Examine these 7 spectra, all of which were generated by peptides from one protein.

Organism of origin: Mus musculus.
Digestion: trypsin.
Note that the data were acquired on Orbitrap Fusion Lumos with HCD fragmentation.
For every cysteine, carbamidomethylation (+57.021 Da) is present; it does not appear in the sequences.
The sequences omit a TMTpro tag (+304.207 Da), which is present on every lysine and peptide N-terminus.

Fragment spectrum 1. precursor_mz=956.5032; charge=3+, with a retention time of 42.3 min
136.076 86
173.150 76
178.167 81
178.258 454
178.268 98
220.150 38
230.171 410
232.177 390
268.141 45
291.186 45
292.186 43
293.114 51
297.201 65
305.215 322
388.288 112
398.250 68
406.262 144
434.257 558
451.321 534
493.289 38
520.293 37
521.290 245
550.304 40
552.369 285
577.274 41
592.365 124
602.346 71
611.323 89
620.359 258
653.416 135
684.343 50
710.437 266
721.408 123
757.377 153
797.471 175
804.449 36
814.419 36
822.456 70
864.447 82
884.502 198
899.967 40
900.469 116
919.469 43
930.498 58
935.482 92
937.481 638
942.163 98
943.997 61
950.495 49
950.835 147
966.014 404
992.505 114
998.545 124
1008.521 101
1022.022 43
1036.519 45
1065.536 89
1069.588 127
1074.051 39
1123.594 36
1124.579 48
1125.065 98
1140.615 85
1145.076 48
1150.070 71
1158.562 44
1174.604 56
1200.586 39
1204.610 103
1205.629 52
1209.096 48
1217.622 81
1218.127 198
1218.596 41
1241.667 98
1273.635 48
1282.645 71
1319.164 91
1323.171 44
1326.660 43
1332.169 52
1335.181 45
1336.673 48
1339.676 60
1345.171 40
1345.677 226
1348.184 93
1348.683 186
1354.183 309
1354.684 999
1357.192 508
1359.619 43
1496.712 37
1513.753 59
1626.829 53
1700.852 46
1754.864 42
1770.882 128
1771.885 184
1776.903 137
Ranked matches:
1) ESVTTDAGRYEITAANSSGTTK (confidence 99%)
Fragment matches: 136.076: Y immonium, 293.114: int YE, 305.215: cleaved tag, 406.262: a1, 434.257: b1, 451.321: y1, 521.290: b2, 552.369: y2, 592.365: a3, 602.346: b3-H2O, 611.323: b9++, 620.359: b3, 653.416: y3, 684.343: b10-NH3++, 710.437: y4, 721.408: b4, 757.377: b11++, 797.471: y5, 804.449: b5-H2O, 822.456: b5, 864.447: b13++, 884.502: y6, 899.967: b14++, 919.469: b6-H2O, 930.498: y15++, 935.482: b15++, 937.481: b6, 950.495: precursor-H2O+++, 950.835: precursor-NH3+++, 966.014: y16++, 992.505: b16++, 998.545: y7, 1008.521: b7, 1065.536: b8, 1069.588: y8, 1074.051: y18++, 1123.594: y9-NH3, 1124.579: y19++, 1140.615: y9, 1158.562: b20++, 1200.586: b21-NH3++, 1204.610: b9-NH3, 1209.096: b21++, 1217.622: y21++, 1218.127: y21++ iso1, 1241.667: y10, 1496.712: b11-NH3, 1513.753: b11, 1626.829: b12

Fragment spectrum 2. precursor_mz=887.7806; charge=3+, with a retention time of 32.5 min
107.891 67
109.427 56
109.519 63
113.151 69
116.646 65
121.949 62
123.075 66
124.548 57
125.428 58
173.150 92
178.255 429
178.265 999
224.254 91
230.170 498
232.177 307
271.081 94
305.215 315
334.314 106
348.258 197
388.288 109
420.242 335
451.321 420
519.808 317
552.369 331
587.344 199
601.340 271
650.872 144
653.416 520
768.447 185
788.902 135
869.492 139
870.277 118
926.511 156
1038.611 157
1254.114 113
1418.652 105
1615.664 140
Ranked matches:
1) DKGEYVCDCGTDTTK (confidence 99%)
Fragment matches: 305.215: cleaved tag, 420.242: b1, 451.321: y1, 519.808: b4++, 552.369: y2, 601.340: b5++, 650.872: b6++, 653.416: y3, 768.447: y4, 869.492: y5, 926.511: y6, 1038.611: b4

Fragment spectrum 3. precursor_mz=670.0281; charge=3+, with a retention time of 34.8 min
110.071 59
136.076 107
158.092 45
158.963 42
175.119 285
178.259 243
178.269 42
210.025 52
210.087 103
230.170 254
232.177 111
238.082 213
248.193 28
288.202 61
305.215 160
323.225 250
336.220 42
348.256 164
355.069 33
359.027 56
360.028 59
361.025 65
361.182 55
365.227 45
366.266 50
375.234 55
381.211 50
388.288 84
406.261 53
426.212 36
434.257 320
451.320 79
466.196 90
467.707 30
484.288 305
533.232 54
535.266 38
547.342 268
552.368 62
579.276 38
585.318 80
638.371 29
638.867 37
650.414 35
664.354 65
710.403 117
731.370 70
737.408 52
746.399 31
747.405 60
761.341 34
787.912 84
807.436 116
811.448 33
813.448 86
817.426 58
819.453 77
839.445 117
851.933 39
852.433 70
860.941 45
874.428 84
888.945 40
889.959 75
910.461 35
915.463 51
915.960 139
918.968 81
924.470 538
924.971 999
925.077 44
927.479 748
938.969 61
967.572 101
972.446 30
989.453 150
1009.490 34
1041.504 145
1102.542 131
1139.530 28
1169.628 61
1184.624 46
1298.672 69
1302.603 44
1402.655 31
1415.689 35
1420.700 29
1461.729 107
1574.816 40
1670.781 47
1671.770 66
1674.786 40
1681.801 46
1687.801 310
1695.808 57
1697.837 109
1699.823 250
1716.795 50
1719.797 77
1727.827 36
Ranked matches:
1) EIYESDKCSIR (confidence 99%)
Fragment matches: 136.076: Y immonium, 158.092: y1-NH3, 175.119: y1, 288.202: y2, 305.215: cleaved tag, 375.234: y3, 406.261: a1, 434.257: b1, 484.288: y5++, 535.266: y4, 547.342: b2, 585.318: y7++, 664.354: precursor-NH3+++, 710.403: b3, 731.370: y9++, 737.408: b7++, 787.912: y10++, 811.448: a4, 817.426: b8++, 839.445: b4, 851.933: b9-H2O++, 852.433: b9-NH3++, 860.941: b9++, 967.572: y5, 1041.504: b6, 1169.628: y7, 1298.672: y8, 1461.729: y9, 1574.816: y10

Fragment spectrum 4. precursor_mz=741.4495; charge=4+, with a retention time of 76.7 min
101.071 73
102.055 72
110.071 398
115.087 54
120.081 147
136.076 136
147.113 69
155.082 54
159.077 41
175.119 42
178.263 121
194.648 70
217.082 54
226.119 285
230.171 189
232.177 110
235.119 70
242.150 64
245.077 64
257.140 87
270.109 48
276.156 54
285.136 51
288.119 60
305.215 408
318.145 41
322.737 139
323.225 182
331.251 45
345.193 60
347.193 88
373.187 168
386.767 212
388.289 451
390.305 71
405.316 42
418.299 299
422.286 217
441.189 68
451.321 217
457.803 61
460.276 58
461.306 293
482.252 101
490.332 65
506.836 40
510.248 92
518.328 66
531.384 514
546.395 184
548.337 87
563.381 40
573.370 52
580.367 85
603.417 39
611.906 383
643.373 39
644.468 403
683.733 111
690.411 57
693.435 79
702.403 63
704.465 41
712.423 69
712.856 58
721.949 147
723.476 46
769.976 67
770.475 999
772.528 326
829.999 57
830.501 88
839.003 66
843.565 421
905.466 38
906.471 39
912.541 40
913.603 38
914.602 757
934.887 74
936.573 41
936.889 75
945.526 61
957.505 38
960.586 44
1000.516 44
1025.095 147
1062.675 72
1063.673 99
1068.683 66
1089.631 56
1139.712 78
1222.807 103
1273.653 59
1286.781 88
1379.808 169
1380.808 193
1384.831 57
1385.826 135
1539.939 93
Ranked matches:
1) LLLQAAPQFHPGYPLKEK (confidence 99%)
Fragment matches: 101.071: Q immonium, 102.055: E immonium, 110.071: H immonium, 120.081: F immonium, 136.076: Y immonium, 155.082: int PG, 226.119: int PQ, 235.119: int HP, 242.150: int LQ, 257.140: int FH-CO, 285.136: int FH, 305.215: cleaved tag, 318.145: int PGY, 373.187: int PQF, 390.305: a1, 418.299: b1, 451.321: y1, 506.836: y3++, 510.248: int PQFH, 531.384: b2, 546.395: int LK, 563.381: y4++, 580.367: y2, 611.906: y5++, 644.468: b3, 683.733: y12+++, 693.435: y6++, 712.423: b10++, 721.949: y7++, 770.475: y8++, 772.528: b4, 829.999: y9-H2O++, 830.501: y9-H2O++ iso1, 839.003: y9++, 843.565: b5, 912.541: y10++, 914.602: b6, 960.586: int PGYPLK, 1025.095: y12++, 1139.712: b8, 1222.807: y5, 1286.781: b9, 1539.939: y8

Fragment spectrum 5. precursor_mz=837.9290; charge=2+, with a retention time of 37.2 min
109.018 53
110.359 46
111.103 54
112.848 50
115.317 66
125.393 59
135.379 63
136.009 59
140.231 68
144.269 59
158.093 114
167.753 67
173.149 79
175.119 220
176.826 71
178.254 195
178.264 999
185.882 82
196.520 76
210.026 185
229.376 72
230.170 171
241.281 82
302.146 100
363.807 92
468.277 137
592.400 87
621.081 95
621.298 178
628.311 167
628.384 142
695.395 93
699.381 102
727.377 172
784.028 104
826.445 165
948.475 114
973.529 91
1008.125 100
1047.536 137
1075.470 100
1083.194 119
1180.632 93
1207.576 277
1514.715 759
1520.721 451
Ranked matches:
1) YCVVVENSTGSR (confidence 99%)
Fragment matches: 158.093: y1-NH3, 175.119: y1, 302.146: y3-NH3, 468.277: b1, 621.298: y6, 628.311: b2, 699.381: a3, 727.377: b3, 826.445: b4, 948.475: y9, 1047.536: y10, 1207.576: y11

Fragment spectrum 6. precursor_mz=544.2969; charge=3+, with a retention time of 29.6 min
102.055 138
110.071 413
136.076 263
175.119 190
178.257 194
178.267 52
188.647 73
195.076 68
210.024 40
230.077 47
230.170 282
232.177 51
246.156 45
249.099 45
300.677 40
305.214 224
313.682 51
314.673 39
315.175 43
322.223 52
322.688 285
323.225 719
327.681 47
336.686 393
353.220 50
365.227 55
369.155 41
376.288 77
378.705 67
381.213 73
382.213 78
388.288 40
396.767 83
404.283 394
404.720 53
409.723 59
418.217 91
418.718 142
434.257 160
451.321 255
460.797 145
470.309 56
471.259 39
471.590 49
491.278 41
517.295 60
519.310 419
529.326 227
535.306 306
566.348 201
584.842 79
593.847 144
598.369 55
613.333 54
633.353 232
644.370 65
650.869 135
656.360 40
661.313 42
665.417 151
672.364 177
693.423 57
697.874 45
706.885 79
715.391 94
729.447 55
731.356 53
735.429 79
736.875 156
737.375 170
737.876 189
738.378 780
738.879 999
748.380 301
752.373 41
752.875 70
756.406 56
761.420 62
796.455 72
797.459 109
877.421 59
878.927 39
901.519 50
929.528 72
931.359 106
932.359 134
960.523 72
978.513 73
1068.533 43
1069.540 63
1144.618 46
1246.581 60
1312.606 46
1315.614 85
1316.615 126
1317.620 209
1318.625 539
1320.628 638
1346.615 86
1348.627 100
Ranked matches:
1) ETHYMVDK (confidence 99%)
Fragment matches: 102.055: E immonium, 110.071: H immonium, 136.076: Y immonium, 305.214: cleaved tag, 327.681: b3-H2O++, 336.686: b3++, 418.217: b4++, 434.257: b1, 451.321: y1, 471.259: y5-H2O++, 517.295: b2-H2O, 535.306: b2, 566.348: y2, 644.370: a3, 665.417: y3, 672.364: b3, 796.455: y4

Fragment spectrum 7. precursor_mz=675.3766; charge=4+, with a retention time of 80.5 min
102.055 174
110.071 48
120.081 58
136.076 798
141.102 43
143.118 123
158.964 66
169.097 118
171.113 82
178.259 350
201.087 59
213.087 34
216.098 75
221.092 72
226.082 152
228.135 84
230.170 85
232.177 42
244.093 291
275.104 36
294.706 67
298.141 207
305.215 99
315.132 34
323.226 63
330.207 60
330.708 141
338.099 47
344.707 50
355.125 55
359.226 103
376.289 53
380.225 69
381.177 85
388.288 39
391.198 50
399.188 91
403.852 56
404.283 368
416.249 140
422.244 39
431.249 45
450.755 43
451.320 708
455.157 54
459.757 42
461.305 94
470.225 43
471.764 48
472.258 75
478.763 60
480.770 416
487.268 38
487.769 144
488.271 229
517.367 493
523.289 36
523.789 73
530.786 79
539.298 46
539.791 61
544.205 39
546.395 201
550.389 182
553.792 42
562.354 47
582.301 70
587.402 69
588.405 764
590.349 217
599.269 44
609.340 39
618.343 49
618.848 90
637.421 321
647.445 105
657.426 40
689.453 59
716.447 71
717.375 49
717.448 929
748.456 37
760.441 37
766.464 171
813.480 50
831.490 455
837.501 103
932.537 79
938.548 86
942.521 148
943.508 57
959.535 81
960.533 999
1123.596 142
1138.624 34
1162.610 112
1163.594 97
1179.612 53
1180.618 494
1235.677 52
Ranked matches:
1) VLAENEYGIGLPAETAESVK (confidence 99%)
Fragment matches: 102.055: E immonium, 136.076: Y immonium, 141.102: int PA-CO, 143.118: int GI-CO, 169.097: int PA, 171.113: int GI, 201.087: int AE, 216.098: int EN-CO, 221.092: int YG, 226.082: int EN-H2O, 228.135: int GIG, 244.093: int EN, 298.141: int PAE, 305.215: cleaved tag, 315.132: int AEN, 376.289: a1, 391.198: int YGIG, 399.188: int PAET, 404.283: b1, 451.320: y1, 470.225: int PAETA, 517.367: b2, 550.389: y2, 588.405: b3, 599.269: int PAETAE, 609.340: y9-H2O++, 618.343: y9++, 637.421: y3, 689.453: a4, 717.448: b4, 748.456: y4-H2O, 766.464: y4, 813.480: b5-H2O, 831.490: b5, 837.501: y5, 932.537: a6, 938.548: y6, 942.521: b6-H2O, 943.508: b6-NH3, 960.533: b6, 1123.596: b7, 1138.624: y8, 1162.610: b8-H2O, 1163.594: b8-NH3, 1180.618: b8, 1235.677: y9

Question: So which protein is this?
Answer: Titin (Ttn, A2ASS6).